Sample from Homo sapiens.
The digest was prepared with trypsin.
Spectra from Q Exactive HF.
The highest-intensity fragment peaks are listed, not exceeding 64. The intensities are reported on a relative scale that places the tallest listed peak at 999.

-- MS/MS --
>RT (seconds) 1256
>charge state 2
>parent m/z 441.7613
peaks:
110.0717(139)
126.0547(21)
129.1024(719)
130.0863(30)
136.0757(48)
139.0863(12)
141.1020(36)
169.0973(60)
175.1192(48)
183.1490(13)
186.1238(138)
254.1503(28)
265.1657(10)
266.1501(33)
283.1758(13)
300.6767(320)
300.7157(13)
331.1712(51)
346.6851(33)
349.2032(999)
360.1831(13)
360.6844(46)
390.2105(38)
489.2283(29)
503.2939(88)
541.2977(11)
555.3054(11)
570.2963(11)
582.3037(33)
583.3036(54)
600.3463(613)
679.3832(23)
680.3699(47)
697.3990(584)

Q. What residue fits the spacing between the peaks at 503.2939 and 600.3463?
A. They sit 97.0524 apart, and that matches proline (P) (residue mass 97.0528).

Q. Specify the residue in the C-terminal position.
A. Arginine (R)

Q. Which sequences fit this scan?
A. GKPPLNTR, confident, 99%

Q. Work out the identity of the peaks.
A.
y1 +R: 175.12
y3 +NT: 390.21
y4 +L: 503.29
y5 +P: 600.35
y5++: 300.68
y6 +P: 697.40
y6++: 349.20
b2 +GK: 186.12
b3 +P: 283.18
y6-H2O: 679.38
y6-NH3: 680.37
b2-NH3: 169.10
b3-H2O: 265.17
b3-NH3: 266.15

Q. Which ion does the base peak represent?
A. The ion at m/z 349.2032 is y6++, corresponding to the last 6 residues (PPLNTR), charge 2+.

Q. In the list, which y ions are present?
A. y1, y3, y4, y5 and y6.

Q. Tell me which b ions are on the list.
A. b2 and b3.

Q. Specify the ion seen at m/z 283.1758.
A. m/z 283.1758 corresponds to b3, i.e. the first 3 residues (GKP), charge 1+.